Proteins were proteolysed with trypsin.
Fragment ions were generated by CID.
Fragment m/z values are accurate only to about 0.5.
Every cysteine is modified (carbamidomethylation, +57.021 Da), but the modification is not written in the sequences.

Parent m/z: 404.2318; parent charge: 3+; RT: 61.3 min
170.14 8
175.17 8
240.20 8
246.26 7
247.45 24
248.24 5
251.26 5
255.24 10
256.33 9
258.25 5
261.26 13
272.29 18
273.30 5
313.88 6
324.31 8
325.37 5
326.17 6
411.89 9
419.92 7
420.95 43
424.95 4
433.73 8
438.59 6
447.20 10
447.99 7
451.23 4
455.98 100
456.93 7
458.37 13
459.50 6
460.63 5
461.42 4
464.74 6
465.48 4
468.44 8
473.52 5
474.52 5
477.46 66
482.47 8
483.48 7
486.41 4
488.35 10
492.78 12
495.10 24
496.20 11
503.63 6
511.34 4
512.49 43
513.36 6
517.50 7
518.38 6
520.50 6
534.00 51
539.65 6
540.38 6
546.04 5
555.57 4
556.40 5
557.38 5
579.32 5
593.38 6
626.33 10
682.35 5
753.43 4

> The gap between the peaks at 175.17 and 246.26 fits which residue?
The two peaks differ by 71.09; this matches alanine (A), residue mass 71.04.

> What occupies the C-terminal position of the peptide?
Arginine, i.e. R.

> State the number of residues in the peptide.
Residues: 12.

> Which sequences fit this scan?
GSLLSHSAIVAR
Probability: 0.90

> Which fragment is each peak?
477.46 [y9++], 534.00 [y10++], 420.95 [y8++], 458.37 [y4 or b5], 411.89 [y8-H2O++], 468.44 [y9-H2O++], 240.20 [b3-H2O], 175.17 [y1], 433.73 [b9++], 246.26 [y2], 258.25 [b3], 682.35 [b7]